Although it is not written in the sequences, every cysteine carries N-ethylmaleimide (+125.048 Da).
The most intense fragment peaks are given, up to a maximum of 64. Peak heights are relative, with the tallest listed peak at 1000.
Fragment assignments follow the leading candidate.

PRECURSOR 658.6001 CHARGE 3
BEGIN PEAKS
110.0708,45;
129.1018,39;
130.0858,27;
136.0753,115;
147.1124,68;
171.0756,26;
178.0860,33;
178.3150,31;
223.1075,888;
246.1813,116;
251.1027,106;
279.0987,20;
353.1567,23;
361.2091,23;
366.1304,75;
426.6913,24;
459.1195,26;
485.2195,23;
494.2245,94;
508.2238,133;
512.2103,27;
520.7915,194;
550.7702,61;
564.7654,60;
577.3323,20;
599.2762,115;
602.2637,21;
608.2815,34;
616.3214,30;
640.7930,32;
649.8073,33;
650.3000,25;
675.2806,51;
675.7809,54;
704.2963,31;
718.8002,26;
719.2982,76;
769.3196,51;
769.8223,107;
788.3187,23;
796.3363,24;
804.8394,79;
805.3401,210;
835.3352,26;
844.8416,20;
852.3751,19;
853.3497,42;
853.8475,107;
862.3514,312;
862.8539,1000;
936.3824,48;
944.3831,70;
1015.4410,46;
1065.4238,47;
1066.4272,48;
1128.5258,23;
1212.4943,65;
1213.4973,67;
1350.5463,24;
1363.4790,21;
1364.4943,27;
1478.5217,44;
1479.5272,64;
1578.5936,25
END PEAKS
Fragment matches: y_1 = 147.1124, y_2 = 246.1813, y_3 = 361.2091, y_5 = 704.2963, y_6 = 835.3352, y_7 = 936.3824, y_8 = 1065.4238, y_9 = 1212.4943, y_10^2 = 675.2806, y_11^2 = 718.8002, y_12^2 = 769.3196, y_13^2 = 804.8394, y_14^2 = 862.3514, b_2 = 251.1027, b_3 = 366.1304, y_1-18 = 129.1018, y_1-17 = 130.0858, y_14-18^2 = 853.3497, y_14-17^2 = 853.8475, a_2 = 223.1075, int. YD = 279.0987, int. CDD = 459.1195, imm H = 110.0708, imm Y = 136.0753, y_10^2 iso1 = 675.7809, y_8 iso1 = 1066.4272, y_9 iso1 = 1213.4973
Top hit: SYDATSHFETMCDDVK (high, 99%)
Mods: only the fixed ones; Calculated monoisotopic mass: 1972.7819 Da; Matched intensity: 48%; Cleavages seen: 13 of 15

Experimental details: Species listed for the study: Yarrowia lipolytica and Rhodotorula toruloides. Experimental condition: strain: IFO0880; material: cells; method: label-free data-dependent acquisition, Orbitrap Fusion Lumos. Protease used: trypsin. Method used for fragmentation: HCD.